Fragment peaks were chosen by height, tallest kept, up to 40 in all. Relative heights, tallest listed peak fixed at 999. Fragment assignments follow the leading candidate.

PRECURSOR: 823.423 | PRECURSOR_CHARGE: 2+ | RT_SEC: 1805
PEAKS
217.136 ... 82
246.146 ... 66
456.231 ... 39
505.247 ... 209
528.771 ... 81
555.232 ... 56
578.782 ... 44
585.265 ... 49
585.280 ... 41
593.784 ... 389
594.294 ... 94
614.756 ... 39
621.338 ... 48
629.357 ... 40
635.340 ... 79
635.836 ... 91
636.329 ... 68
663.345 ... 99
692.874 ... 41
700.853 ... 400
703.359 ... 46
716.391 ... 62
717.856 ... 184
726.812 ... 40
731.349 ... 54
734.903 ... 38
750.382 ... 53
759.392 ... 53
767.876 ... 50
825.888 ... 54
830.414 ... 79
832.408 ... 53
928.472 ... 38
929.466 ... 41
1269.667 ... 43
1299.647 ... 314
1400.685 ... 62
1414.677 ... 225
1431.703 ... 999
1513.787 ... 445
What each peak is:
  246.146 y2
  456.231 internal-PVQM
  505.247 y4
  635.340 b11(2+)
  700.853 b12(2+)
  731.349 internal-PQGYRE
  830.414 y7
  928.472 b8-NH3
  1269.667 b11
  1400.685 b12
  1414.677 y12-NH3
  1431.703 y12
  1513.787 b13
Match: ITPQGYREPVQMIN (toss-up, 45%); alternatively something unlisted (toss-up, 55%)
Measured neutral mass: 1644.831 Da

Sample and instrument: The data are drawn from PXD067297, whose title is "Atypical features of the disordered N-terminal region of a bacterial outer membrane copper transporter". Organism of origin: Caulobacter vibrioides NA1000. Recorded for this sample: strain: NA1000; medium: PYE. Protein digestion was performed with trypsin. For these measurements the instrument was timsTOF Pro.